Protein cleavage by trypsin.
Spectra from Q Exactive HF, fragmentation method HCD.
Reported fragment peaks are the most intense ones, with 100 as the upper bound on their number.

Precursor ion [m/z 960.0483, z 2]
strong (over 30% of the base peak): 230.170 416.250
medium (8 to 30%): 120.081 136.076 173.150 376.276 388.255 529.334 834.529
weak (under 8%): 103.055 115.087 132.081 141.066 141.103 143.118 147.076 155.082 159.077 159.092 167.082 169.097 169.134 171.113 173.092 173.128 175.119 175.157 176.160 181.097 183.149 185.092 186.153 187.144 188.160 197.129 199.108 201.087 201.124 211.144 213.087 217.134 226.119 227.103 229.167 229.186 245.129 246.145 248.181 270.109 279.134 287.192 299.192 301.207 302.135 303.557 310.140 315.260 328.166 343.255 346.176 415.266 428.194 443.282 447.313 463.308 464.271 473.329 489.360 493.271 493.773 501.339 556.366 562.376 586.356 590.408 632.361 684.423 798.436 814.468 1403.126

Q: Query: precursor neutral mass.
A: Mass (neutral) 1918.082 Da, computed as (m/z − 1.00728) × 2.

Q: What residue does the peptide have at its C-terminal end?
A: It is lysine (K).

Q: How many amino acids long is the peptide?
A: Residues: 12.

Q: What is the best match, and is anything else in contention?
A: {"[TMT6plex]-WIGPDWTPFTLK[TMT6plex]": "very likely", "[TMT6plex]-WLGPDWTPFTLK[TMT6plex]": "long shot"}

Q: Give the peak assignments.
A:
whole tag	230.170
b1	416.250
y1	376.276
a1	388.255
imm. F	120.081
y5	834.529
b2	529.334
y2	489.360
a2	501.339
b5	798.436
y3	590.408
imm. W	159.092
b3	586.356
int(GPD)	270.109
int(TPF-H2O)	328.166
int(TPF)	346.176

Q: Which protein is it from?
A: Uncharacterized protein (EHUX00137_LOCUS36808, A0A7S3WYB4), residues 97 to 108; number of other genes with the same peptide: 3.